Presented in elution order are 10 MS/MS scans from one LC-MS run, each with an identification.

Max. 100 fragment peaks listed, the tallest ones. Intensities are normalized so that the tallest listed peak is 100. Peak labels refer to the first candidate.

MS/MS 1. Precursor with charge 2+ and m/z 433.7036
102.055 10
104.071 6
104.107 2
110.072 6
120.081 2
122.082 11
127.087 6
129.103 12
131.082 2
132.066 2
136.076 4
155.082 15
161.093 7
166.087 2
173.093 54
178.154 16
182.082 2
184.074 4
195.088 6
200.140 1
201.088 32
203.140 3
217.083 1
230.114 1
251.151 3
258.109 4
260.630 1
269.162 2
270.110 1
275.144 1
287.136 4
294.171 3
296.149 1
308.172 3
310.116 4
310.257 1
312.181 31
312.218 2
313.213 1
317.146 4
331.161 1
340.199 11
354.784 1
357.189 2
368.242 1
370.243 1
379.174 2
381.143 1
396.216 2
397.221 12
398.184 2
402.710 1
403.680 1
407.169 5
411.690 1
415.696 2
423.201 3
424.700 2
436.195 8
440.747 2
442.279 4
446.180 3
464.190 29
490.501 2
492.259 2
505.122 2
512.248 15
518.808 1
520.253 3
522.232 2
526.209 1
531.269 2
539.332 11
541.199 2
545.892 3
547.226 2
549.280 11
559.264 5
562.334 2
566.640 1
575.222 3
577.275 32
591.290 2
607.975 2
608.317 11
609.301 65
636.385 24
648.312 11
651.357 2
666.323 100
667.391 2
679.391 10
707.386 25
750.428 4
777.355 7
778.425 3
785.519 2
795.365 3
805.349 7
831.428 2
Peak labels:
m/z 102.055: immonium E
m/z 110.072: immonium H
m/z 127.087: int(GP-CO)
m/z 155.082: int(GP)
m/z 173.093: a2
m/z 195.088: int(GH)
m/z 201.088: b2
m/z 203.140: y2
m/z 230.114: a3
m/z 251.151: int(HL)
m/z 258.109: b3
m/z 270.110: int(GPD)
m/z 296.149: y6-H2O++
m/z 308.172: int(GHL)
m/z 310.116: int(DGH)
m/z 340.199: y3
m/z 397.221: y4
m/z 398.184: y8++
m/z 407.169: int(PDGH)
m/z 423.201: int(DGHL)
m/z 424.700: precursor-H2O++
m/z 512.248: y5
m/z 520.253: int(PDGHL)
m/z 591.290: y6-H2O
m/z 609.301: y6
m/z 648.312: y7-H2O
m/z 666.323: y7
m/z 777.355: b8
m/z 795.365: y8
ID: AEGPDGHLA 0.99
Modified residues: none | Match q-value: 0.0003 | Organism: Homo sapiens

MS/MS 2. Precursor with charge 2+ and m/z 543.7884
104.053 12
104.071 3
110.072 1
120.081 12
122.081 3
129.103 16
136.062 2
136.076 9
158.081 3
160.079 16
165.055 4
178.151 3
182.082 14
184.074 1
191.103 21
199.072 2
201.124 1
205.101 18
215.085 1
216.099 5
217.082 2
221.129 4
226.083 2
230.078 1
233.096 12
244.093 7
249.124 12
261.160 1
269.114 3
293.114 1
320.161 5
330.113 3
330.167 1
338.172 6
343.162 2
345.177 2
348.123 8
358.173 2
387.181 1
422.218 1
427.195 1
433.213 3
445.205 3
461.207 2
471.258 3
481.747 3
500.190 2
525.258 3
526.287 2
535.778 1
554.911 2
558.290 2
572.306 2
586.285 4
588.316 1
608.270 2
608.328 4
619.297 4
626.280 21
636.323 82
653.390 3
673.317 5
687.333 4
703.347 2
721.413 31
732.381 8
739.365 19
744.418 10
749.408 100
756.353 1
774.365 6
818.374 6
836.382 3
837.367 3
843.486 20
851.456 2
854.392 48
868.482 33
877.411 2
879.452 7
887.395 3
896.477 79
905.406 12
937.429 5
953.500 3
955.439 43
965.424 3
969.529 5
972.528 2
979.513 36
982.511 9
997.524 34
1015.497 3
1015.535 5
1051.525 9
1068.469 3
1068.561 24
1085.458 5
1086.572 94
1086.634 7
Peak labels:
m/z 110.072: immonium H
m/z 120.081: immonium F
m/z 191.103: y2
m/z 216.099: a2
m/z 221.129: int(FT-CO)
m/z 226.083: b2-H2O
m/z 244.093: b2
m/z 249.124: int(FT)
m/z 261.160: int(IF)
m/z 320.161: y3-H2O
m/z 338.172: y3
m/z 343.162: b3
m/z 588.316: y5
m/z 608.328: a5
m/z 619.297: b5-NH3
m/z 636.323: b5
m/z 721.413: a6
m/z 732.381: b6-NH3
m/z 744.418: y6
m/z 749.408: b6
m/z 843.486: y7
m/z 868.482: a7
m/z 879.452: b7-NH3
m/z 896.477: b7
m/z 969.529: a8
m/z 972.528: y8
m/z 979.513: b8-H2O
m/z 997.524: b8
m/z 1086.572: precursor
ID: NEVRHIFTA 0.99
Modified residues: none | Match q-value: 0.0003 | Organism: Homo sapiens
Another precursor seems to contribute: MTDIKNDSY, 2+, precursor 543.74. Ions: y1 182.082, b2 233.096, y2 269.114, b3 348.123, b4 461.207, y5 626.280, b6 703.347, y6 739.365, b7 818.374, y7 854.392, b8 905.406, y8 955.439

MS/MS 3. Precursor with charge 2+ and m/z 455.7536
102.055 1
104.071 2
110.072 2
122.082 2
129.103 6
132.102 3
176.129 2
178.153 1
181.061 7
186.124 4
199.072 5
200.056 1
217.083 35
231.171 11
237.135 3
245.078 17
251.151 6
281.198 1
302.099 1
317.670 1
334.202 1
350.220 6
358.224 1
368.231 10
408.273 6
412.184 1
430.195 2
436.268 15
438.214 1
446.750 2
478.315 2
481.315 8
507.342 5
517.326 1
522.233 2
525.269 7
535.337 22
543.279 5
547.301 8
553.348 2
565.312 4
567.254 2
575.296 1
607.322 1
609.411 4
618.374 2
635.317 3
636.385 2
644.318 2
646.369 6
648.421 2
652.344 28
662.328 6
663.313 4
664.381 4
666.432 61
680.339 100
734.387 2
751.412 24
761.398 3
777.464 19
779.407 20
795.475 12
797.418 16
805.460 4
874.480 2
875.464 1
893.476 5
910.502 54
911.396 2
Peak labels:
m/z 102.055: immonium E
m/z 110.072: immonium H
m/z 132.102: y1
m/z 186.124: int(GK)
m/z 217.083: a2
m/z 231.171: y2
m/z 237.135: int(HV)
m/z 245.078: b2
m/z 251.151: int(LH)
m/z 302.099: b3
m/z 350.220: y3-H2O
m/z 368.231: y3
m/z 412.184: b4-H2O
m/z 430.195: b4
m/z 436.268: int(GKLH)
m/z 446.750: precursor-H2O++
m/z 478.315: int(KLHV)
m/z 481.315: y4
m/z 525.269: b5-H2O
m/z 543.279: b5
m/z 609.411: y5
m/z 652.344: a6
m/z 662.328: b6-H2O
m/z 663.313: b6-NH3
m/z 666.432: y6
m/z 680.339: b6
m/z 751.412: a7
m/z 761.398: b7-H2O
m/z 777.464: y7-H2O
m/z 779.407: b7
m/z 795.475: y7
m/z 910.502: precursor
ID: DEGKLHVL 0.99
Modified residues: none | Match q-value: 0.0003 | Organism: Homo sapiens

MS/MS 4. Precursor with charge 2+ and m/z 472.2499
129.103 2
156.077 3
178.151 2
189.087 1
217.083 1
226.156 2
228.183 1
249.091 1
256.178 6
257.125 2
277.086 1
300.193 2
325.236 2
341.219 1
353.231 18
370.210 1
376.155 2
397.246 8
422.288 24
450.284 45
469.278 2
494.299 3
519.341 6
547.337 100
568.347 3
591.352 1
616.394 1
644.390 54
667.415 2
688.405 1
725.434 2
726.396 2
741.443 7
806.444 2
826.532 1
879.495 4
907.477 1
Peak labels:
m/z 156.077: y1
m/z 249.091: a2
m/z 257.125: y2
m/z 277.086: b2
m/z 370.210: y3
m/z 376.155: b3
m/z 469.278: y4
m/z 568.347: y5
m/z 667.415: y6
ID: M(+15.99)EVVVITH 0.90
Modified residues: oxidation on M1 | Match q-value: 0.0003 | Organism: Homo sapiens
Another precursor seems to contribute: RVPPPPPIA, 2+, precursor 472.29. Ions: b2 256.178, y3 300.193, b3 353.231, y4 397.246, b4 450.284, y5 494.299, b5 547.337, y6 591.352, b6 644.390, y7 688.405, b7 741.443

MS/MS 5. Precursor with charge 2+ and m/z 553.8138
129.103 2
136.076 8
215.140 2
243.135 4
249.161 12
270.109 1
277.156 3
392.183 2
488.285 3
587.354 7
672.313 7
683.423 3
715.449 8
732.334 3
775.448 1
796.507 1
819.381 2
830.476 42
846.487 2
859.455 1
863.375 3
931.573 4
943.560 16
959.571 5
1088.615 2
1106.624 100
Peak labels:
m/z 136.076: immonium Y
m/z 243.135: y2-H2O
m/z 249.161: a2
m/z 277.156: b2
m/z 392.183: b3
m/z 488.285: y4
m/z 587.354: y5
m/z 715.449: y6
m/z 775.448: b6
m/z 830.476: y7
m/z 846.487: b7
m/z 931.573: a8
m/z 943.560: y8
m/z 959.571: b8
m/z 1106.624: precursor
ID: YLDKVRALE 0.99
Modified residues: none | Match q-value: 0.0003

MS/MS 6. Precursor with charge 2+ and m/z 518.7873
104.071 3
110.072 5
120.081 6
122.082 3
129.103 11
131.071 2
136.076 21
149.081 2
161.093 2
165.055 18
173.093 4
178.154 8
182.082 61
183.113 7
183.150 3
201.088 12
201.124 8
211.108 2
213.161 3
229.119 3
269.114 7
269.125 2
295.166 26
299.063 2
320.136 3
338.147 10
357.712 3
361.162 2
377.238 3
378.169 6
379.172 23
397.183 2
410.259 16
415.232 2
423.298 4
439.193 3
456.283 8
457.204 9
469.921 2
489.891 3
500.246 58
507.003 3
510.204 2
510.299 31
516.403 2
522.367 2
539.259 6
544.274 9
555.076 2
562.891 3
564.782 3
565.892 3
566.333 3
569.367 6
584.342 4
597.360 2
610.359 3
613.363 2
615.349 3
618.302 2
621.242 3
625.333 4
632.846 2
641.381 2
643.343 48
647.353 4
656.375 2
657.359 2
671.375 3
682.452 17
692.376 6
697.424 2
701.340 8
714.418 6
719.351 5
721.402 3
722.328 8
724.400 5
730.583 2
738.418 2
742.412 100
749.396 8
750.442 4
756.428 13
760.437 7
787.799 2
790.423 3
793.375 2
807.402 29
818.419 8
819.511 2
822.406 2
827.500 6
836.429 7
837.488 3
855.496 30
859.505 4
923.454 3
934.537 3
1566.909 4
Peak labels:
m/z 136.076: immonium Y
m/z 182.082: y1
m/z 269.125: b3-H2O
m/z 295.166: y2
m/z 415.232: b4
m/z 456.283: int(KEVV)
m/z 544.274: b5
m/z 615.349: a6
m/z 625.333: b6-H2O
m/z 643.343: b6
m/z 714.418: a7
m/z 724.400: b7-H2O
m/z 742.412: b7
m/z 750.442: y6
m/z 827.500: a8
m/z 837.488: b8-H2O
m/z 855.496: b8
ID: ASQKEVVLY 0.99
Modified residues: none | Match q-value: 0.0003 | Organism: Homo sapiens

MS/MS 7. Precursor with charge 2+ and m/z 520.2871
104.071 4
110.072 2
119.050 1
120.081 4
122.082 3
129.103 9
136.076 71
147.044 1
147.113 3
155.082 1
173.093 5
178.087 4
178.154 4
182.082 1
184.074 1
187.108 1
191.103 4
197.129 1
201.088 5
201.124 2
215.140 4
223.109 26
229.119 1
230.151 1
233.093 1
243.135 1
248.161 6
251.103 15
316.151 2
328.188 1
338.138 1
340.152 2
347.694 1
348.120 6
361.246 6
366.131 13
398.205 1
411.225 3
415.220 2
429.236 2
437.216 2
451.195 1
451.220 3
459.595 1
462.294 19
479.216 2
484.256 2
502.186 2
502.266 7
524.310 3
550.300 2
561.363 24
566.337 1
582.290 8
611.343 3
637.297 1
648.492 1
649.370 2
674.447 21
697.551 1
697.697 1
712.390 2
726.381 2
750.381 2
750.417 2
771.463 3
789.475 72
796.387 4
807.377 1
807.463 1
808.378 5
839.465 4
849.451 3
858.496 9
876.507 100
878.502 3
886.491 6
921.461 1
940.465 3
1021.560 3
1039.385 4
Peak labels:
m/z 129.103: y1-H2O
m/z 136.076: immonium Y
m/z 147.113: y1
m/z 197.129: int(TL-H2O)
m/z 201.124: int(VT)
m/z 215.140: int(TL)
m/z 223.109: a2
m/z 229.119: int(DL)
m/z 230.151: y2-H2O
m/z 233.093: b2-H2O
m/z 248.161: y2
m/z 251.103: b2
m/z 316.151: int(SDL)
m/z 328.188: int(DLV)
m/z 338.138: a3
m/z 348.120: b3-H2O
m/z 361.246: y3
m/z 366.131: b3
m/z 415.220: int(SDLV)
m/z 429.236: int(DLVT)
m/z 451.220: a4
m/z 462.294: y4
m/z 479.216: b4
m/z 561.363: y5
m/z 674.447: y6
m/z 771.463: y7-H2O
m/z 789.475: y7
m/z 858.496: y8-H2O
m/z 876.507: y8
ID: YSDLVTLTK 0.99
Modified residues: none | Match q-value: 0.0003 | Organism: Homo sapiens

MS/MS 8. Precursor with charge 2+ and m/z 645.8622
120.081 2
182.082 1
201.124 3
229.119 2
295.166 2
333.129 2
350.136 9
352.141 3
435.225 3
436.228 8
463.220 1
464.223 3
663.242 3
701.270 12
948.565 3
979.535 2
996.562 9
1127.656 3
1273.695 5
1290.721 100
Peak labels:
m/z 182.082: y1
m/z 295.166: y2
m/z 948.565: y7
m/z 979.535: b8-NH3
m/z 996.562: b8
m/z 1290.721: precursor
ID: NVERRILDLY 0.90
Modified residues: none | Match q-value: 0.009 | Organism: Homo sapiens

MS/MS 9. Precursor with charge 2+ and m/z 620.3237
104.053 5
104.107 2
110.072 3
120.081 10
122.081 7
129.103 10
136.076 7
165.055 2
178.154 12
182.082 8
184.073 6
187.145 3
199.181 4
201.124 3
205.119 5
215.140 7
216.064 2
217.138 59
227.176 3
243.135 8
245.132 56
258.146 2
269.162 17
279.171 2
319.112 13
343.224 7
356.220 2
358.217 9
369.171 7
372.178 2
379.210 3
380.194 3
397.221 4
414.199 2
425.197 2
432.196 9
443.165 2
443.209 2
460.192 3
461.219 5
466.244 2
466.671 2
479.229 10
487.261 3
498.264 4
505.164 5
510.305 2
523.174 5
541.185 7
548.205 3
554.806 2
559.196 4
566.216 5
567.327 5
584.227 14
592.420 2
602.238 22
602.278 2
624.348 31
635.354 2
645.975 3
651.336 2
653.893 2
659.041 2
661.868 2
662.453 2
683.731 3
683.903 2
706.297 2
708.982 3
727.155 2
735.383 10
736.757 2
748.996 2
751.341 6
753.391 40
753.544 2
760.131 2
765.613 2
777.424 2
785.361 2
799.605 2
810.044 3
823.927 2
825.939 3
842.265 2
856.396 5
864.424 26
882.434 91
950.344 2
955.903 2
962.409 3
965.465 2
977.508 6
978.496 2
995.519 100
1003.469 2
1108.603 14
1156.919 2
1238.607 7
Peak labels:
m/z 104.053: immonium M
m/z 110.072: immonium H
m/z 199.181: int(LI-CO)
m/z 215.140: int(IE-CO)
m/z 217.138: a2
m/z 227.176: int(LI)
m/z 243.135: int(IE)
m/z 245.132: b2
m/z 269.162: y2
m/z 356.220: int(LIE)
m/z 358.217: b3
m/z 372.178: int(IEE)
m/z 379.210: y3-H2O
m/z 380.194: y3-NH3
m/z 397.221: y3
m/z 487.261: b4
m/z 498.264: y9++
m/z 510.305: y4
m/z 554.806: y10++
m/z 567.327: y5
m/z 624.348: y6
m/z 735.383: y7-H2O
m/z 753.391: y7
m/z 864.424: y8-H2O
m/z 882.434: y8
m/z 977.508: y9-H2O
m/z 978.496: y9-NH3
m/z 995.519: y9
m/z 1108.603: y10
ID: MLIEEGGLQHL 0.99
Modified residues: none | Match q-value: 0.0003 | Organism: Homo sapiens

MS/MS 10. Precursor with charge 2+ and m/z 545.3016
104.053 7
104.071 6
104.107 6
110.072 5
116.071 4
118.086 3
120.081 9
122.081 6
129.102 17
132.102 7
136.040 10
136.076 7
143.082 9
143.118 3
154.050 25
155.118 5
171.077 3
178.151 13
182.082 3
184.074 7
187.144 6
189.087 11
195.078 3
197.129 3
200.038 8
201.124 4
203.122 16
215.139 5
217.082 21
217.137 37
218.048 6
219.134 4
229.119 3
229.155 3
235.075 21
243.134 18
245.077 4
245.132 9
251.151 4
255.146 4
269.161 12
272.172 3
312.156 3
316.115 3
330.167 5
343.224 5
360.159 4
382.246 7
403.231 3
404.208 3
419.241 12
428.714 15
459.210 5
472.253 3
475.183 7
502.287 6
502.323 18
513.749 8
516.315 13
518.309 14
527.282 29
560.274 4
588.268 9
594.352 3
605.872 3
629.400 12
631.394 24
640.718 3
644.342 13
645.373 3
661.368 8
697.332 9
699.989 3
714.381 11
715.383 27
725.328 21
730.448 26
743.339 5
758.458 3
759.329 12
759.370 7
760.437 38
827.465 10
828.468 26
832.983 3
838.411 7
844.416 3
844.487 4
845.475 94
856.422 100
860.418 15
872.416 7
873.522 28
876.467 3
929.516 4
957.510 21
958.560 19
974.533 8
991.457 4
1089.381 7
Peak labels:
m/z 116.071: y1
m/z 120.081: immonium F
m/z 189.087: a2
m/z 217.082: b2
m/z 255.146: y2-NH3
m/z 272.172: y2
m/z 312.156: b3-H2O
m/z 330.167: b3
m/z 419.241: y3
m/z 459.210: b4
m/z 518.309: y4
m/z 631.394: y5
m/z 760.437: y6
m/z 873.522: y7
m/z 957.510: b8-NH3
m/z 974.533: b8
ID: SEIELVFRP 0.99
Modified residues: none | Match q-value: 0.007 | Organism: Homo sapiens

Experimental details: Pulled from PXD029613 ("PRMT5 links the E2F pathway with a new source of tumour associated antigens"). Source species: Homo sapiens. Protease treatment was omitted before the peptides were measured. Run on Orbitrap Fusion Lumos.